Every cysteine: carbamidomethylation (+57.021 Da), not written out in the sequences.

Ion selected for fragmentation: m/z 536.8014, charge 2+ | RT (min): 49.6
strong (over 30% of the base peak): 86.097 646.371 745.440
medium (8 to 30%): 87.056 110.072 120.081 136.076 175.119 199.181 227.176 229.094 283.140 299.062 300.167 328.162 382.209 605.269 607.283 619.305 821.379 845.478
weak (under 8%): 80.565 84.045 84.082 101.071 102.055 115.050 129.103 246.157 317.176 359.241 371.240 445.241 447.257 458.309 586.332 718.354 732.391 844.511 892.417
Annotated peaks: 175.119 -> y1 +R; 458.309 -> y4 +GLL; 646.371 -> y6 +GM; 745.440 -> y7 +V; 844.511 -> y8 +V; 115.050 -> b2 +GG; 229.094 -> b3 +N; 328.162 -> b4 +V; 87.056 -> a2; 300.167 -> a4; 199.181 -> int(LL-CO); 227.176 -> int(LL); 86.097 -> Imm-L/I
Proposed sequence: GGNVVGMGLLR - high
Modifications: none
Share of listed intensity explained: 65%
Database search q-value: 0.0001
From protein: Putative ribose-phosphate pyrophosphokinase 1,2 (G4VHZ6)
Location: 16-26
Taxon: Schistosoma mansoni

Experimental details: Species of origin: Schistosoma mansoni. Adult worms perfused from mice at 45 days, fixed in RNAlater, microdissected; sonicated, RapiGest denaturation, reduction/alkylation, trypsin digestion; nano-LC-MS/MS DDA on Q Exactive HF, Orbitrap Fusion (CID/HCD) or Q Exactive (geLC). Recorded for this sample: material: esophageal fragment; time: adult, 45 days after mouse infection. For digestion, trypsin was used.